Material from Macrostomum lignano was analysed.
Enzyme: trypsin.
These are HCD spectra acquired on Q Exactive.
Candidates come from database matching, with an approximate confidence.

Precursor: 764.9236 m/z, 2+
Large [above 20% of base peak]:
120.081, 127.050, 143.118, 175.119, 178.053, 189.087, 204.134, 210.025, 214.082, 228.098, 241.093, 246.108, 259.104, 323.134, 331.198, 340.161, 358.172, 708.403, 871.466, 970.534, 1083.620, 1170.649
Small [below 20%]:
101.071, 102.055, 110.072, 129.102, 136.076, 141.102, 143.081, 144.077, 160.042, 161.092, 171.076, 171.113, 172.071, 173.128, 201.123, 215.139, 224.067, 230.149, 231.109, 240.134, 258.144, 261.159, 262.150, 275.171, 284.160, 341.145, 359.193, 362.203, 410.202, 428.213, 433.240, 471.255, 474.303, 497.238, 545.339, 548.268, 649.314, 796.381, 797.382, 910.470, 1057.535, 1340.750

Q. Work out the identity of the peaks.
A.
y1 175.119
y2 262.150
y4 474.303
y5 545.339
y6 708.403
y7 871.466
y8 970.534
y9 1083.620
y10 1170.649
y12 1340.750
b2 189.087
b3 246.108
b4 359.193
b2-H2O 171.076
b3-H2O 228.098
b5-H2O 428.213
a2 161.092
a4 331.198
int. GI-CO 143.118
int. GI 171.113
int. IS-CO 173.128
int. IS 201.123
int. SGI-H2O 240.134
int. SGI 258.144
int. VYYA 497.238
immonium Y 136.076

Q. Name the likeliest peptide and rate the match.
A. TSGISLVYYAVLSR
ID confidence: 99%

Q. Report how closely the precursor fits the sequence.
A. The computed m/z is 764.9221; the error is therefore +1.9 ppm.

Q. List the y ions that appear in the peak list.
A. y1, y2, y4, y5, y6, y7, y8, y9, y10 and y12.